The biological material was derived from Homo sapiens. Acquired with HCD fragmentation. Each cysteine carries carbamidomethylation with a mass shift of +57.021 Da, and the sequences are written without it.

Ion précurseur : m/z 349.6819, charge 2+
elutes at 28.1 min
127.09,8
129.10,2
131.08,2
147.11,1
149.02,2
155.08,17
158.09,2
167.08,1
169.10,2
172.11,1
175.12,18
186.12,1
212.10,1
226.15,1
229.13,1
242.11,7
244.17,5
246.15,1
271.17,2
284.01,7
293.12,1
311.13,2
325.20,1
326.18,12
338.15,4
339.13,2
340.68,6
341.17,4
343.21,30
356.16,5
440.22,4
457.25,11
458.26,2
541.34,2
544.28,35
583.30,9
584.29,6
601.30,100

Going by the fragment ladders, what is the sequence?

The precursor m/z of 349.6819 at charge 2+ translates to a neutral mass of 697.349 Da.

y ladder (C-terminus first), start = water + proton (19.018):
y1 175.12: +156.10 = R
y2 246.15: +71.03 = A
y3 343.21: +97.06 = P
y4 457.25: +114.04 = N
y5 544.28: +87.03 = S
y6 601.30: +57.02 = G
From the last y ion to the intact peptide (MH+): 97.06 = P

b ladder, read from the N-terminal end, beginning with a proton (1.007):
b2 155.08: +154.07 = possibly G + P
b3 242.11: +87.03 = S
b4 356.16: +114.05 = N
Step from the last b ion to MH+ less water: 324.19 = residues left unassigned

The peptide that matches is PGSNPAR, with a calculated mass of 697.351 Da.

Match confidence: 0.99
Interpreted peaks: 175.12 y1 +R | 246.15 y2 +A | 343.21 y3 +P | 457.25 y4 +N | 229.13 y4++ | 544.28 y5 +S | 601.30 y6 +G | 155.08 b2 +PG | 242.11 b3 +S | 356.16 b4 +N | 158.09 y1-NH3 | 325.20 y3-H2O | 326.18 y3-NH3 | 440.22 y4-NH3 | 583.30 y6-H2O | 338.15 b4-H2O | 339.13 b4-NH3 | 127.09 a2 | 340.68 precursor-H2O++ | 341.17 precursor-NH3++ | 169.10 PA internal | 212.10 NP internal